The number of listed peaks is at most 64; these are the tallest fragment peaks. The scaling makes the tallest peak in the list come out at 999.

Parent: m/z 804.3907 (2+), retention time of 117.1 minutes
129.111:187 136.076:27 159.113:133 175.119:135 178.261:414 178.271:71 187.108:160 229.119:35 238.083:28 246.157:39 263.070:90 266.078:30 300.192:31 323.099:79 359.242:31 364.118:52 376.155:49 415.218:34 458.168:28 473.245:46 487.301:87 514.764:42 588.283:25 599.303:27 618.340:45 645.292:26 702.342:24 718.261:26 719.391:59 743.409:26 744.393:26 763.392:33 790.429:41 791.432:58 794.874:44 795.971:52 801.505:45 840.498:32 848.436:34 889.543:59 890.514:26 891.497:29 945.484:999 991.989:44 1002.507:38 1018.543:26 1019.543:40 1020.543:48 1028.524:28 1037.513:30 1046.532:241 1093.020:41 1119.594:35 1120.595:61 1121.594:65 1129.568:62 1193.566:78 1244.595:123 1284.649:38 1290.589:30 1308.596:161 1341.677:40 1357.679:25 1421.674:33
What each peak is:
y1 +R 175.119
y2 +A 246.157
y3 +L 359.242
y5 +GA 487.301
y6 +M 618.340
y7 +T 719.391
y8 +E 848.436
y9 +P 945.484
y9 2+ 473.245
y10 +T 1046.532
y11 +M[Oxidation] 1193.566
y12 +D 1308.596
y13 +I 1421.674
b2 +SV 187.108
b3 +I 300.192
b4 +D 415.218
y10-H2O 1028.524
y10-H2O 2+ 514.764
y11-CH4SO 1129.568
y11-H2O 2+ 588.283
y12-CH4SO 1244.595
y12-H2O 1290.589
y13-CH4SO 1357.679
y13-H2O 2+ 702.342
b6-CH4SO 599.303
b6-H2O 645.292
a2 159.113
ID internal 229.119
DM[Oxidation] internal 263.070
DM[Oxidation]T internal 364.118
IDM[Oxidation] internal 376.155
Ranking: {"SVIDM[Oxidation]TPETMGALAR": "99%"}
Formula: C66H114N18O24S2
Calculated mass: 1606.7695 Da
Mass error: -1.6 ppm
Explained intensity: 62%
Bond coverage: 12 of 14
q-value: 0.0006
Taxon: Rhizobium etli
Measured neutral mass: 1606.767 Da

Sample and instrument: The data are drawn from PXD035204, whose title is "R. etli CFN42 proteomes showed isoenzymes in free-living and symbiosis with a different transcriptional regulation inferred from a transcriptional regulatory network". The sample is from Rhizobium etli CFN 42. Enzyme: trypsin. Instrument: LTQ (fragmentation by HCD).